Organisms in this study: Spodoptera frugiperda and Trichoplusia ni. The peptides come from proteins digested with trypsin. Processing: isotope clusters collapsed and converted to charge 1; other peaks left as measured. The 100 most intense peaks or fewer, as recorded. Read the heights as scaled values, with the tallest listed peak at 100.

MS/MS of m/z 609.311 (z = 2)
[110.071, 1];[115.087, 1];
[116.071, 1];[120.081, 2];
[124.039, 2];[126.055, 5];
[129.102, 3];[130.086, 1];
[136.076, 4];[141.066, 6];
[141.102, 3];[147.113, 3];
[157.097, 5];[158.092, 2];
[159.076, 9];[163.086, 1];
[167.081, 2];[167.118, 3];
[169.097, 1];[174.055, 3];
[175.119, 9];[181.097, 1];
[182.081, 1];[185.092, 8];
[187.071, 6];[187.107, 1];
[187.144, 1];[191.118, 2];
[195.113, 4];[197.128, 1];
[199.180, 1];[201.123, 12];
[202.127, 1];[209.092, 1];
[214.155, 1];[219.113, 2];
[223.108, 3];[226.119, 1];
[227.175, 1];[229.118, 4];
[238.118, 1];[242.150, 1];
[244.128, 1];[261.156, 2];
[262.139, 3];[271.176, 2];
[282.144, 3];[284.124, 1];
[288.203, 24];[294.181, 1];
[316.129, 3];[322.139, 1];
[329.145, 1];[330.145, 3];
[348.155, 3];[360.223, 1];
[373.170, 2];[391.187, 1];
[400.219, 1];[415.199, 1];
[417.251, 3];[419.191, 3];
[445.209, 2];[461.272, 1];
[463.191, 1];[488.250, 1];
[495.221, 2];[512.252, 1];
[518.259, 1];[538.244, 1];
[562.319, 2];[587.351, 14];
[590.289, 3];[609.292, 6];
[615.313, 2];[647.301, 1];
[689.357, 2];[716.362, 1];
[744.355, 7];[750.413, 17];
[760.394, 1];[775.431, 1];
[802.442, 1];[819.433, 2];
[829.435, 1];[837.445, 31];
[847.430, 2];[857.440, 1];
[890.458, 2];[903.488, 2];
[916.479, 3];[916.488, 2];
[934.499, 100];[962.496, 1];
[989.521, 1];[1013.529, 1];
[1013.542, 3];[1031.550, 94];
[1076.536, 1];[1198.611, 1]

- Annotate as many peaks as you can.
  175.119 (y1), 288.203 (y2), 587.351 (y5), 294.181 (y5++), 750.413 (y6), 837.445 (y7), 934.499 (y8), 1031.550 (y9), 187.071 (b2), 284.124 (b3), 158.092 (y1-NH3), 271.176 (y2-NH3), 400.219 (y3-NH3), 819.433 (y7-H2O), 916.488 (y8-H2O), 1013.542 (y9-H2O), 159.076 (a2), 157.097 (int. PS-CO), 167.081 (int. PS-H2O), 167.118 (int. PP-CO), 185.092 (int. PS), 195.113 (int. PP), 201.123 (int. VE-CO), 229.118 (int. VE), 282.144 (int. PPS), 322.139 (int. SYA), 330.145 (int. PSY-H2O), 348.155 (int. PSY), 419.191 (int. PSYA), 445.209 (int. PPSY), 518.259 (int. PSYAV), 615.313 (int. PPSYAV), 647.301 (int. PSYAVE), 136.076 (Imm-Y), 202.127 (int. VE-CO M+1)

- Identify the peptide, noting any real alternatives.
  1. GEPPSYAVELR | 99%

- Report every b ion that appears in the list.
  b2 and b3.

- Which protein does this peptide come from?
  Unc-112-related protein isoform X2 (LOC118275325, A0A9R0DQN7, Spodoptera frugiperda), residues 367 to 377 (other genes whose proteins hold it: 2).

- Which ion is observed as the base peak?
  m/z 934.499 is assigned as y8, that is, the last 8 residues (PSYAVELR), charge 1+.

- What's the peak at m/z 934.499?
  The ion at m/z 934.499 is y8, corresponding to the last 8 residues (PSYAVELR), charge 1+.